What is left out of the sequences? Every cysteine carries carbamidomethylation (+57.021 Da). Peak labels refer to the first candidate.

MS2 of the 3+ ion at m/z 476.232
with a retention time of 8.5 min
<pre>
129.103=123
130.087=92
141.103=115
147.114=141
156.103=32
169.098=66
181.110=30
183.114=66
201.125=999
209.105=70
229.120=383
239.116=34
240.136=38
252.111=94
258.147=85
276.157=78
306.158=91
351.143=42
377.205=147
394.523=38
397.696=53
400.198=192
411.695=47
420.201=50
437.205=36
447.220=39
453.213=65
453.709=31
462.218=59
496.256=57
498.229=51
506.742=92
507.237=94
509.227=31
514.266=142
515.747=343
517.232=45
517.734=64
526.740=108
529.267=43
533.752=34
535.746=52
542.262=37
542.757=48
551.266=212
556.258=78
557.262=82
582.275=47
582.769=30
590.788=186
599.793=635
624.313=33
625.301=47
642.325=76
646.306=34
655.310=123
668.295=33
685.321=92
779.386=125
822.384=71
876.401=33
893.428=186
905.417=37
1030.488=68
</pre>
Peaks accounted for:
147.114	y1 +K
276.157	y2 +E
377.205	y3 +T
514.266	y4 +H
642.325	y5 +Q
779.386	y6 +H
893.428	y7 +N
447.220	y7++
1030.488	y8 +H
515.747	y8++
551.266	y9++ +A
599.793	y10++ +P
400.198	y10+++
229.120	b2 +VE
129.103	y1-H2O
130.087	y1-NH3
258.147	y2-H2O
496.256	y4-H2O
624.313	y5-H2O
625.301	y5-NH3
876.401	y7-NH3
506.742	y8-H2O++
507.237	y8-NH3++
542.262	y9-H2O++
542.757	y9-NH3++
590.788	y10-H2O++
655.310	y11-H2O++
517.232	b9-NH3++
201.125	a2
141.103	int PA-CO
169.098	int PA
181.110	int AH-CO
209.105	int AH
239.116	int HT
252.111	int HN
306.158	int PAH
420.201	int PAHN
557.262	int PAHNH
685.321	int PAHNHQ
Peptide call: VEPAHNHQHTEK 0.99
Chemical formula: C60H91N21O20 | Matched intensity: 82% | Backbone bonds with an ion: 10 of 11 | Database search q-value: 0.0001 | Source protein: La-related protein 1-like (LOC113508673, A0A7E5X2W4) | Precursor neutral mass: 1425.674 Da

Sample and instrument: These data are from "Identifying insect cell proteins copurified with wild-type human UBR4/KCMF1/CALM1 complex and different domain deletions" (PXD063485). Species of origin: Trichoplusia ni. For digestion, trypsin was used. Note that the data were acquired on Orbitrap Exploris 480 with HCD fragmentation.